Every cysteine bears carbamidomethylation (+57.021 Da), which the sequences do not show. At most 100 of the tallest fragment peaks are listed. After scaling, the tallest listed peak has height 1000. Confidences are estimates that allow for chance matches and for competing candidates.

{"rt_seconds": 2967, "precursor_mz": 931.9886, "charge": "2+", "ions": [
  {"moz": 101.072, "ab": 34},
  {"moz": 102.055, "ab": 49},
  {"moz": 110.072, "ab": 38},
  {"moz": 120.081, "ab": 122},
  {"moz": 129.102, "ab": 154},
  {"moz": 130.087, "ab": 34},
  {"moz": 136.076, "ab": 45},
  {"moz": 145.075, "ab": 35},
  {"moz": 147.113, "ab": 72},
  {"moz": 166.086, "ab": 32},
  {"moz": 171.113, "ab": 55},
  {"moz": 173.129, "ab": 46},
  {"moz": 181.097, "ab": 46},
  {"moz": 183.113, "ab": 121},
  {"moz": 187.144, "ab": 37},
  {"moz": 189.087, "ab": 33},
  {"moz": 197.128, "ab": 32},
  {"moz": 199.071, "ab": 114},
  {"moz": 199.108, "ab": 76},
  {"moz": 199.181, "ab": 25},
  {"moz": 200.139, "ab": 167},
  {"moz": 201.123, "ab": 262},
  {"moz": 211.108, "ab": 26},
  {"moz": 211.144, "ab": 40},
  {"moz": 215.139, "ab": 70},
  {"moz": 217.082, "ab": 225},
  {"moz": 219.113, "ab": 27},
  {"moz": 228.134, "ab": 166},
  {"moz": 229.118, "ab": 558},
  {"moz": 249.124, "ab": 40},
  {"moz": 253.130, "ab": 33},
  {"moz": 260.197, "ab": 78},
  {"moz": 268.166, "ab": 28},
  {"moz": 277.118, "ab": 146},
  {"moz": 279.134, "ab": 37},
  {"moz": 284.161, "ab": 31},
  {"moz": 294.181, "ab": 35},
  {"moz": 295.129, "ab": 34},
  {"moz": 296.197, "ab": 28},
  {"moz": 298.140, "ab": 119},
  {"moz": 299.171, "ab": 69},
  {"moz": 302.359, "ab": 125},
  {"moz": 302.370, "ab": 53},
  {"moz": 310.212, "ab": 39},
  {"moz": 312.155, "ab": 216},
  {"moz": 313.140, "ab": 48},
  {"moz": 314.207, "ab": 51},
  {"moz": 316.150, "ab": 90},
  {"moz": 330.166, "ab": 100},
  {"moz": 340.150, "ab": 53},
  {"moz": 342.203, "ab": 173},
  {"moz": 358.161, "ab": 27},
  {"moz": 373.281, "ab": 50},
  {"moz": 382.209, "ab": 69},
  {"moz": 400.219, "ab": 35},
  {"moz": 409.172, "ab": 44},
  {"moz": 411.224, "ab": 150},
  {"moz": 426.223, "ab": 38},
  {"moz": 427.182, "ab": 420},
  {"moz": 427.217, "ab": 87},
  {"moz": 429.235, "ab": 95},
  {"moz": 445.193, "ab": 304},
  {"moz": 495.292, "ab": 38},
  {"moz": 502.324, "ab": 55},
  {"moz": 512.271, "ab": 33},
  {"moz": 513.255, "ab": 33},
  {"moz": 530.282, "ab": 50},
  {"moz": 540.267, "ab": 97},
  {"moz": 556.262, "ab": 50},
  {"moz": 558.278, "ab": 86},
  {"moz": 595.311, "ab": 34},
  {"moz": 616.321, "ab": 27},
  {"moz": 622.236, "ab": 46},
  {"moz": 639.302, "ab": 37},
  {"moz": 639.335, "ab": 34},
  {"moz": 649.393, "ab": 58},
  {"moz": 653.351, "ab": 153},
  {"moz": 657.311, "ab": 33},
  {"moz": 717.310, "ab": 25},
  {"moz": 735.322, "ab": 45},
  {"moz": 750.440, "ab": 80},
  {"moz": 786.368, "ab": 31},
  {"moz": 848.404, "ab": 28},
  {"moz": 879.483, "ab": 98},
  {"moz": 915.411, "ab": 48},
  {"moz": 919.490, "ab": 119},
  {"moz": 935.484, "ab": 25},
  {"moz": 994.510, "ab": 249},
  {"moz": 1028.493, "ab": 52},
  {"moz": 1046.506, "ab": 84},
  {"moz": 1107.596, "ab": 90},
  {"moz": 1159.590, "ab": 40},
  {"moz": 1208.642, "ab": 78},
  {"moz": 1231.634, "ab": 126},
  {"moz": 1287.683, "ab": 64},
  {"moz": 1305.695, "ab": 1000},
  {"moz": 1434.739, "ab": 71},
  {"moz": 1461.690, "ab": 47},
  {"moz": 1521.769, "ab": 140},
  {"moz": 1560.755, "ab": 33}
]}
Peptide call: IDISEPTIDETFEILK (0.99)
Mods: none | Elemental formula: C84H135N17O30 | Intensity explained: 68% | Bonds covered: 14 of 15 | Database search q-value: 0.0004 | Protein: ATP-dependent Clp protease ATP-binding subunit ClpA (clpA, A0AAN5Q503) | Taxon: Legionella pneumophila
Labelled peaks:
| m/z | ion |
|---|---|
| 102.055 | E immonium |
| 120.081 | F immonium |
| 129.102 | y1-H2O |
| 130.087 | y1-NH3 |
| 147.113 | y1 |
| 171.113 | internal-PT-CO |
| 181.097 | internal-PT-H2O |
| 187.144 | internal-TI-CO |
| 189.087 | internal-SE-CO |
| 197.128 | internal-TI-H2O |
| 199.071 | internal-SE-H2O |
| 199.108 | internal-PT |
| 201.123 | a2 |
| 211.108 | b2-H2O |
| 215.139 | internal-TI |
| 217.082 | internal-SE |
| 229.118 | b2 |
| 249.124 | internal-TF |
| 260.197 | y2 |
| 277.118 | internal-FE |
| 298.140 | internal-DIS-H2O |
| 312.155 | internal-ISE-H2O |
| 314.207 | a3 |
| 316.150 | internal-DIS |
| 330.166 | internal-ISE |
| 340.150 | internal-IDE-H2O |
| 342.203 | b3 |
| 358.161 | internal-IDE |
| 373.281 | y3 |
| 411.224 | b4-H2O |
| 427.217 | internal-ISEP |
| 429.235 | b4 |
| 445.193 | internal-DISE |
| 502.324 | y4 |
| 530.282 | a5 |
| 540.267 | b5-H2O |
| 556.262 | internal-PTIDE |
| 558.278 | b5 |
| 649.393 | y5 |
| 653.351 | y11++ |
| 657.311 | internal-PTIDET |
| 750.440 | y6 |
| 879.483 | y7 |
| 994.510 | y8 |
| 1107.596 | y9 |
| 1208.642 | y10 |
| 1287.683 | y11-H2O |
| 1305.695 | y11 |
| 1434.739 | y12 |
| 1521.769 | y13 |

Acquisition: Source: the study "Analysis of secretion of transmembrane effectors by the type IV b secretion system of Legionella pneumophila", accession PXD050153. Source species: Legionella pneumophila. The peptides result from digestion with trypsin. Instrument used: Q Exactive. Fragmentation used: HCD.